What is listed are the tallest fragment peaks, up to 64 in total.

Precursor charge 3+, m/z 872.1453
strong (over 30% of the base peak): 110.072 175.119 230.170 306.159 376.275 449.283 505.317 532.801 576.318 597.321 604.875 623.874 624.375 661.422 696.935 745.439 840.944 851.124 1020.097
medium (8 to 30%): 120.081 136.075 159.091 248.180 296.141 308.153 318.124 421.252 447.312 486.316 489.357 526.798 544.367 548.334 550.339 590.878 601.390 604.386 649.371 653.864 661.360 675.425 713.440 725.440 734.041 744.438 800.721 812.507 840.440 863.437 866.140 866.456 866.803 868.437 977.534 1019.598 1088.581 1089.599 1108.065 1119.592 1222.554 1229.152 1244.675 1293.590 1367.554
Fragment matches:
175.119 y1
1222.554 y10
1293.590 y11
1119.592 y17++
449.283 b3++
548.334 b5++
604.875 b6++
661.422 b7++
696.935 b8++
725.440 b9++
977.534 b13++
866.140 prec-H2O+++
120.081 Imm-F
136.075 Imm-Y
230.170 whole tag
Best match: [TMT6plex]-FYK[TMT6plex]PTLLAGC[Carbamidomethyl]TQDMEIIR (prob. 0.99)
Modified residues: a TMT 6/10/11-plex tag on the N-terminus, a TMT 6/10/11-plex tag on K3 and carbamidomethylation on C10
Chemical formula: C112[13C]8H194N26[15N]2O32S2
Calculated monoisotopic mass: 2613.4064 Da
Mass error: +2.9 ppm
Matched intensity: 27%
Cleavages seen: 9 of 17
Precursor neutral mass: 2613.414 Da
Cleavage: one end was not made by the enzyme

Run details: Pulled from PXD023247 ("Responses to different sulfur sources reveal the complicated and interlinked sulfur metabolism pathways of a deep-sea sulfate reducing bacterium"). Origin (species): Oceanidesulfovibrio marinus. Sample conditions: run type: fraction series; strain: CS1; material: cells. The peptides result from digestion with trypsin. The fragmentation method was HCD, and the measurements were made on Q Exactive Plus.